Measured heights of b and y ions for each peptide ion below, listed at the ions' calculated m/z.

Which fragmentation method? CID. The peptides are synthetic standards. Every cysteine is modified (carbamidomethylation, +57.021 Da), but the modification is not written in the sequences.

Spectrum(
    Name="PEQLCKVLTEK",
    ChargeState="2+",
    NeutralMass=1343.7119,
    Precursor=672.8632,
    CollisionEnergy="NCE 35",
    peakList={
    227.103: (22, "b2"),
    276.155: (12, "y2"),
    295.181: (1, "y5 2+"),
    355.161: (63, "b3"),
    359.229: (6, "y6 2+"),
    377.203: (43, "y3"),
    439.244: (4, "y7 2+"),
    468.245: (22, "b4"),
    484.765: (1, "b8 2+"),
    490.287: (51, "y4"),
    495.786: (3, "y8 2+"),
    535.289: (3, "b9 2+"),
    559.816: (100, "y9 2+"),
    589.356: (33, "y5"),
    599.810: (25, "b10 2+"),
    624.337: (34, "y10 2+"),
    628.276: (24, "b5"),
    717.451: (34, "y6"),
    756.371: (24, "b6"),
    855.439: (45, "b7"),
    877.481: (91, "y7"),
    968.523: (72, "b8"),
    990.565: (76, "y8"),
    1069.571: (30, "b9"),
    1118.624: (54, "y9"),
    1198.614: (45, "b10"),
    1247.666: (4, "y10")
}
)

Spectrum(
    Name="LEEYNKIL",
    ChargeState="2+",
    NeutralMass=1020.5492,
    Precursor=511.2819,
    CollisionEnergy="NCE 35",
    peakList={
    243.134: (67, "b2"),
    244.166: (4, "y4 2+"),
    245.186: (9, "y2"),
    325.697: (1, "y5 2+"),
    372.177: (25, "b3"),
    373.281: (6, "y3"),
    389.193: (9, "b6 2+"),
    390.219: (4, "y6 2+"),
    445.735: (53, "b7 2+"),
    454.740: (8, "y7 2+"),
    487.324: (16, "y4"),
    535.240: (7, "b4"),
    649.283: (8, "b5"),
    650.387: (28, "y5"),
    777.378: (36, "b6"),
    779.430: (100, "y6"),
    890.462: (86, "b7"),
    908.472: (11, "y7")
}
)

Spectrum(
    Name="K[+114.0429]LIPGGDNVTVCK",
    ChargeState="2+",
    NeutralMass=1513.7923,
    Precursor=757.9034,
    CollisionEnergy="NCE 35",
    peakList={
    307.143: (2, "y2"),
    356.229: (8, "b2"),
    469.313: (71, "b3"),
    507.260: (2, "y4"),
    580.292: (2, "y11 2+"),
    720.371: (3, "y6"),
    795.436: (1, "b7"),
    949.441: (2, "y9"),
    1008.547: (2, "b9"),
    1046.494: (100, "y10"),
    1159.578: (12, "y11"),
    1208.663: (3, "b11")
}
)